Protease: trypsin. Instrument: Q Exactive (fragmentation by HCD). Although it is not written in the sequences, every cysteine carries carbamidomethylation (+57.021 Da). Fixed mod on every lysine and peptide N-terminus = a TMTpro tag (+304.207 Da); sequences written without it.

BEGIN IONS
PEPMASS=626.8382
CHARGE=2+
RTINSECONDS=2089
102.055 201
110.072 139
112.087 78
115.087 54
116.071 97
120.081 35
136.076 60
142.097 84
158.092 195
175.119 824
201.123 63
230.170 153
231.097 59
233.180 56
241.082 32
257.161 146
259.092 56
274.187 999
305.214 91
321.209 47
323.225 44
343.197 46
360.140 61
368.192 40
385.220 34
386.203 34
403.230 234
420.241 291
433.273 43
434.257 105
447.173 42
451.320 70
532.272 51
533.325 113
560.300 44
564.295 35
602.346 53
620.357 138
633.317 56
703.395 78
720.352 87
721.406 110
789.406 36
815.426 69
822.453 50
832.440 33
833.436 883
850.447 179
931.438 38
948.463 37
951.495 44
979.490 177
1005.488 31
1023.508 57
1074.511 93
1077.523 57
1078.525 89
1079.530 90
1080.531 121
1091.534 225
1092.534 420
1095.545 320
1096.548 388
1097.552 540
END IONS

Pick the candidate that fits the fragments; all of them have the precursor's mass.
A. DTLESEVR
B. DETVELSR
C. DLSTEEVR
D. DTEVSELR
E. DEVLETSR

Chosen: C (DLSTEEVR). Matched b and y ions by option: 7 for A, 3 for B, 13 for C, 3 for D and 3 for E.

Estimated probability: 0.99
Peak annotations: y2 (274.187); y7 (833.436); y1 (175.119); b1 (420.241); y3 (403.230); Imm-E (102.055); y1-NH3 (158.092); b5 (850.447); b6 (979.490); y2-NH3 (257.161); b3 (620.357); b2 (533.325); b4 (721.406); intact tag (305.214); y6 (720.352); Imm-R-NH3 (112.087); b4-H2O (703.395); y7-H2O (815.426); LS internal (201.123); TEE internal (360.140); TE internal (231.097); EE internal (259.092); y5 (633.317); b3-H2O (602.346); y4 (532.272); a5 (822.453); a6 (951.495); STEE internal (447.173); y3-H2O (385.220); y3-NH3 (386.203); b5-H2O (832.440); EE-H2O internal (241.082)